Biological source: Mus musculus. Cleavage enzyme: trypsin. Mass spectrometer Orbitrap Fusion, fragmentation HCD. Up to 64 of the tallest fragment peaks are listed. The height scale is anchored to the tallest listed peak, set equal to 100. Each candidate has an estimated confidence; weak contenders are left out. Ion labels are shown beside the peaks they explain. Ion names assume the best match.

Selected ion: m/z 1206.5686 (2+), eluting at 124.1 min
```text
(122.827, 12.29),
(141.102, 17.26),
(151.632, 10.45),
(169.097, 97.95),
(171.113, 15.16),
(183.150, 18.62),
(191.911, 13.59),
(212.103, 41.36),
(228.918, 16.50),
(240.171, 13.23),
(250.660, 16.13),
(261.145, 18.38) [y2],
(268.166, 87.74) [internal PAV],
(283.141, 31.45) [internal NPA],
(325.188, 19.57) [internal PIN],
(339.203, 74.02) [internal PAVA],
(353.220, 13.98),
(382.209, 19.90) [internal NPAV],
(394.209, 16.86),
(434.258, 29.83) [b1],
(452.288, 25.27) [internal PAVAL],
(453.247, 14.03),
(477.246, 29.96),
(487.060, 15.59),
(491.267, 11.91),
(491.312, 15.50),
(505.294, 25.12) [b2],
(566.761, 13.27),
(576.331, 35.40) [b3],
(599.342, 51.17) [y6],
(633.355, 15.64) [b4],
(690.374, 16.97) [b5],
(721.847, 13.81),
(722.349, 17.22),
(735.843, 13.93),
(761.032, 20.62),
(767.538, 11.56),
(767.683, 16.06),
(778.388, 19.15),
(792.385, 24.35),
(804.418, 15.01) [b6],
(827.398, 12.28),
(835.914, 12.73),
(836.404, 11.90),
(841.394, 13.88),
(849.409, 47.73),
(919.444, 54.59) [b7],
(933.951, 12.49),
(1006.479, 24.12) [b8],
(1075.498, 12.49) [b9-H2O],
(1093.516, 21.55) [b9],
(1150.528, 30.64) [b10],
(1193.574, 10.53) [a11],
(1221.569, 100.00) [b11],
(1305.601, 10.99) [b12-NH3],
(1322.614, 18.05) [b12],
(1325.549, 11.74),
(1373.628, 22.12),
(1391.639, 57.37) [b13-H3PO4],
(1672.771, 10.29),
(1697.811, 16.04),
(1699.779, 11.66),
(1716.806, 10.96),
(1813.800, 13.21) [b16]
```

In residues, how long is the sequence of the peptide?
It contains 22 residues.

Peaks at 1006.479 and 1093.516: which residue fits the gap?
They sit 87.037 apart, and that matches serine (S) (residue mass 87.032).

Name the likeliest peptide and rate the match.
[TMTpro]-EAAGGNDSSGATS[Phospho]PINPAVALE, probability 99%

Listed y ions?
y2 and y6.

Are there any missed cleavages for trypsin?
No, none.

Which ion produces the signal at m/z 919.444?
The ion observed at m/z 919.444 is b7. It represents the first 7 residues (EAAGGND), charge 1+.